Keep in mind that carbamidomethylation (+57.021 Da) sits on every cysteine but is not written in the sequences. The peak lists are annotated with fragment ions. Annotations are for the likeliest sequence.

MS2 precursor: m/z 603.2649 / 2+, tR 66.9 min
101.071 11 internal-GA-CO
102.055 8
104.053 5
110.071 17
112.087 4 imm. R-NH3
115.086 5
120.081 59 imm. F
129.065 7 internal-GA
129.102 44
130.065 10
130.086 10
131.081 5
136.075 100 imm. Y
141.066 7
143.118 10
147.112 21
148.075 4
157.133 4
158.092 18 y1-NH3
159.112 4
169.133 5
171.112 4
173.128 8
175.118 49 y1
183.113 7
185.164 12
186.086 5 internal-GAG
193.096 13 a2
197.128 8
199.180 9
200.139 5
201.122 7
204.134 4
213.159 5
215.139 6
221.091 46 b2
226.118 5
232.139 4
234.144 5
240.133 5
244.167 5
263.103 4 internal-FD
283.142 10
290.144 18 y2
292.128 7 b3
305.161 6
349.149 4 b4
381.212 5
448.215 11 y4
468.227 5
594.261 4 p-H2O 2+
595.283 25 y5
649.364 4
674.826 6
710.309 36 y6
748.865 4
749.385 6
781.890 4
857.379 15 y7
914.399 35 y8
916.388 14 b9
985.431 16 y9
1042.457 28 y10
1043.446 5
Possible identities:
* YGAGFDFSADR (99%)
Molecular formula: C54H72N14O18; Precursor mass error: +0.3 ppm; Matched intensity: 63%; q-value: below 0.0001; Precursor neutral mass: 1204.515 Da

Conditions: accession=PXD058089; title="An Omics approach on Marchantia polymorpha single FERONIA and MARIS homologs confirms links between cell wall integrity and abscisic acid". Sample from Marchantia polymorpha. Recorded for this sample: run type: fraction series; material: thallus with rhizoids; pooled conditions: Tak-1, Tak-2, Mpfer-1, Mpmri-1; extract: strong cation exchange fractionation; fraction: SCX fraction 8. Proteins were proteolysed with trypsin. How were the spectra acquired? On Q Exactive Plus, using HCD.